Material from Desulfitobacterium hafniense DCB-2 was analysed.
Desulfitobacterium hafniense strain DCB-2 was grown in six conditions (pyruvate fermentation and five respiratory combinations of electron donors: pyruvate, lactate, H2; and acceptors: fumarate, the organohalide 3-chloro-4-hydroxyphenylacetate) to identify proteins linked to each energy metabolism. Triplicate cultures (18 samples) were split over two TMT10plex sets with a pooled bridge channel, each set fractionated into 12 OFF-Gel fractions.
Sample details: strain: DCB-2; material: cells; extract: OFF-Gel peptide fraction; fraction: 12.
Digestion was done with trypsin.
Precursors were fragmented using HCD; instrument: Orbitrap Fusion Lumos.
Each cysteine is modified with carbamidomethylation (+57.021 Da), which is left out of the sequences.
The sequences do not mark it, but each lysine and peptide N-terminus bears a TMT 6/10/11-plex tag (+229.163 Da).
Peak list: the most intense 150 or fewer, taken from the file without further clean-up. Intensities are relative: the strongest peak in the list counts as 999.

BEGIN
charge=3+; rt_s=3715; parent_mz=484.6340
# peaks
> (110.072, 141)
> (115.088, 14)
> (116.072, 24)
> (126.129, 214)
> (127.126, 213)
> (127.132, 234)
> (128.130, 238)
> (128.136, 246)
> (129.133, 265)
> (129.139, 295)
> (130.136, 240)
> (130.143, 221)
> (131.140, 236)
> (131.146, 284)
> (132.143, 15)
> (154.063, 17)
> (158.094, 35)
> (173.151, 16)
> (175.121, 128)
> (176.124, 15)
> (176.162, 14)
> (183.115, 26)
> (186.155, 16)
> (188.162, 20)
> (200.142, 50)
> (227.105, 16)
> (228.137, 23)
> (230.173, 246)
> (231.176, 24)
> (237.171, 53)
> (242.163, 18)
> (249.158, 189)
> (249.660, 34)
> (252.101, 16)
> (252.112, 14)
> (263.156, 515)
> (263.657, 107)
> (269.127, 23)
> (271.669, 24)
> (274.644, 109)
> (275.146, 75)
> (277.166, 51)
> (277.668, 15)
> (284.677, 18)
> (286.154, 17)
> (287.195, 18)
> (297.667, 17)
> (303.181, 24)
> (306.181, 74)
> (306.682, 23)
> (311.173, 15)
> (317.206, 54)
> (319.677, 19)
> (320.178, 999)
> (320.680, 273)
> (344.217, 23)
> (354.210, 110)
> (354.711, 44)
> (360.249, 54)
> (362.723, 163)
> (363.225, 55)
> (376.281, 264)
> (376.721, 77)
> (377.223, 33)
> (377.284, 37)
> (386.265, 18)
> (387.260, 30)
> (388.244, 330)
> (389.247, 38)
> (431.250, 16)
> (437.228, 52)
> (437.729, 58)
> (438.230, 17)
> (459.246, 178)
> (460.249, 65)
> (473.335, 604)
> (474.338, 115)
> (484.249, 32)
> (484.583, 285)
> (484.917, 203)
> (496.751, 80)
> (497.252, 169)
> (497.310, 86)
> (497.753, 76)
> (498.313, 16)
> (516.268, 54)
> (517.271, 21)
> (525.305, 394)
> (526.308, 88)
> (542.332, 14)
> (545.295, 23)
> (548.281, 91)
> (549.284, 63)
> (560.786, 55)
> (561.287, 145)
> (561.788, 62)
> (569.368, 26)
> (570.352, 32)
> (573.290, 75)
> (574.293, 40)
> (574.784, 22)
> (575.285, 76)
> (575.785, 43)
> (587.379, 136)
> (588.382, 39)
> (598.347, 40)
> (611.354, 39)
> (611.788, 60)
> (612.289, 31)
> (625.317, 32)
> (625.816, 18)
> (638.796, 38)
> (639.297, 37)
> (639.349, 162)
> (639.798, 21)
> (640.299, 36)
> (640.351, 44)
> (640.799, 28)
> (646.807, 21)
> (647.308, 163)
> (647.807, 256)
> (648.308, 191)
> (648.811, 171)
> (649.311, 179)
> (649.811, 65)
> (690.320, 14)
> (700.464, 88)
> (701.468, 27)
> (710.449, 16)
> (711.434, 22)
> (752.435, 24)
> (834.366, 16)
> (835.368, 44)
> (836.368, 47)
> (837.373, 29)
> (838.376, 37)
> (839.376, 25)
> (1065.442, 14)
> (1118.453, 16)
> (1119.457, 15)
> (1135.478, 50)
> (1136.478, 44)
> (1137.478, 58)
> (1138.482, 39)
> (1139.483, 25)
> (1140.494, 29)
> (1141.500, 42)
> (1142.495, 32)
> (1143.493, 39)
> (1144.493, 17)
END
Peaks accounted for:
y1: 376.28
y2: 473.34
y2²⁺: 237.17
y3: 587.38
y4: 700.46
b1: 317.21
b2: 388.24
b3: 525.31
b3²⁺: 263.16
b4: 639.35
b4²⁺: 320.18
b5: 752.44
b5²⁺: 376.72
y3-H2O: 569.37
y3-NH3: 570.35
b4-H2O²⁺: 311.17
a2: 360.25
a3: 497.31
a4: 611.35
int(NI-CO): 200.14
int(NI): 228.14
int(HN): 252.11
immonium H: 110.07
tag ion: 230.17
reporter: 126.13
reporter: 127.13
reporter: 127.13
reporter: 128.13
reporter: 128.14
reporter: 129.13
reporter: 129.14
reporter: 130.14
reporter: 130.14
reporter: 131.14
reporter: 131.15
reporter+i: 132.14
tag ion+i: 231.18
b3²⁺+i: 263.66
b4²⁺+i: 320.68
b5²⁺+i: 377.22
y1+i: 377.28
b2+i: 389.25
y2+i: 474.34
a3+i: 498.31
b3+i: 526.31
y3+i: 588.38
b4+i: 640.35
y4+i: 701.47
Possible sequences: {"SAHNILNPK": 0.99}
Elemental formula: C59[13C]8H112N16[15N]2O17
Calculated mass: 1450.8662 Da
Cleavages seen: 8 of 8
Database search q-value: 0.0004
From protein: DNA-directed RNA polymerase subunit beta' (rpoC, Q250N9)
Protein positions: 481-489
Species: Desulfitobacterium hafniense
Precursor neutral mass: 1450.880 Da
Termini: one end was not made by the enzyme